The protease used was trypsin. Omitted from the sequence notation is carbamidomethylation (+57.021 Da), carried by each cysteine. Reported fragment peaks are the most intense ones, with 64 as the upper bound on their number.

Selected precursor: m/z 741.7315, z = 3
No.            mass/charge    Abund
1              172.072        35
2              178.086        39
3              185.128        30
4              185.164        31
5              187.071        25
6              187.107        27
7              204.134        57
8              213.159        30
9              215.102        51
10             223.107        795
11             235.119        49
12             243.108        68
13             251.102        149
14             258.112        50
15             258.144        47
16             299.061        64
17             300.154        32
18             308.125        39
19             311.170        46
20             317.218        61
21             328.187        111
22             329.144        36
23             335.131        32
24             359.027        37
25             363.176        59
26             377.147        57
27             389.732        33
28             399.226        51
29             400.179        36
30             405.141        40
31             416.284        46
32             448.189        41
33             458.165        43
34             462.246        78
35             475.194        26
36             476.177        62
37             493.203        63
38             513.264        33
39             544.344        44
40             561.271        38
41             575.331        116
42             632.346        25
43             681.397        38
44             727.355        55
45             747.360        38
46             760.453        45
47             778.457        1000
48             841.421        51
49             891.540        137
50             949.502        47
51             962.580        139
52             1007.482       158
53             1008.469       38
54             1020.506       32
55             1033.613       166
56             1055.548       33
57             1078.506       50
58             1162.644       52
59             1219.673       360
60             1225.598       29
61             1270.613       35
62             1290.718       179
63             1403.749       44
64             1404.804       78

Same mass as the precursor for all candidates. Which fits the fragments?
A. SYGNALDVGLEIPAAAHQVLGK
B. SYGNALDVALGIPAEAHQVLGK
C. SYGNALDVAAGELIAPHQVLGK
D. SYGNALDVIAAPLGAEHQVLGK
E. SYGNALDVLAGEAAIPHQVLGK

Answer: E, SYGNALDVLAGEAAIPHQVLGK. Matches among the b and y ions: 8 for A, 10 for B, 11 for C, 10 for D and 16 for E.

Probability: 99%
Assigned peaks:
m/z 204.13: y2
m/z 317.22: y3
m/z 416.28: y4
m/z 544.34: y5
m/z 681.40: y6
m/z 778.46: y7
m/z 389.73: y7++
m/z 891.54: y8
m/z 962.58: y9
m/z 1033.61: y10
m/z 1162.64: y11
m/z 1219.67: y12
m/z 1290.72: y13
m/z 251.10: b2
m/z 308.13: b3
m/z 493.20: b5
m/z 187.11: y2-NH3
m/z 405.14: b4-NH3
m/z 475.19: b5-H2O
m/z 476.18: b5-NH3
m/z 223.11: a2
m/z 172.07: int. GN
m/z 185.13: int. AL
m/z 185.16: int. VL-CO
m/z 187.07: int. GE
m/z 213.16: int. VL
m/z 215.10: int. DV
m/z 235.12: int. PH
m/z 243.11: int. GNA
m/z 300.15: int. ALD
m/z 328.19: int. LDV
m/z 329.14: int. AGEA
m/z 363.18: int. PHQ
m/z 399.23: int. ALDV
m/z 462.25: int. PHQV
m/z 575.33: int. PHQVL
m/z 632.35: int. PHQVLG